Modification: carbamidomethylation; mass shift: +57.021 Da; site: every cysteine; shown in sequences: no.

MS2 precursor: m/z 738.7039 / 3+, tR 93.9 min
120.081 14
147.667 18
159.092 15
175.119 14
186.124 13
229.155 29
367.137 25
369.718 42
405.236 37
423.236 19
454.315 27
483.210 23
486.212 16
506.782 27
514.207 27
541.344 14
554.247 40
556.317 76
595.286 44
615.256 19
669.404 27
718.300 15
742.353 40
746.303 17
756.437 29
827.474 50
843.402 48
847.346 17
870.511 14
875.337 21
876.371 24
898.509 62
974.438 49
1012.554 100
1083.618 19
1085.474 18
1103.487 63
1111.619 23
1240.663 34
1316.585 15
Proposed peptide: RALLSQSAANVEMTFGDGHPI (high)
Elemental formula: C95H152N28O31S | Share of listed intensity explained: 74% | Bond coverage: 14 of 20 | Observed mass: 2213.090 Da | Order not shown by the fragments: R1-L4, G16-D17, G18-H19, P20-I21
Matched peaks:
y2: 229.155
y4: 423.236
y6: 595.286
y7: 742.353
y8: 843.402
y9: 974.438
y10: 1103.487
y12: 1316.585
b4: 454.315
b5: 541.344
b6: 669.404
b7: 756.437
b8: 827.474
b9: 898.509
b10: 1012.554
b10²⁺: 506.782
b11: 1111.619
b11²⁺: 556.317
b12: 1240.663
y10-H2O: 1085.474
b7-H2O²⁺: 369.718
b8-H2O²⁺: 405.236
int GDGH: 367.137
imm(F): 120.081

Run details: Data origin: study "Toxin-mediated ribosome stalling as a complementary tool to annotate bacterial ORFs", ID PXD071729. Taxon: Mycobacterium tuberculosis H37Rv. Protease: trypsin. Instrument for these spectra: Orbitrap Eclipse.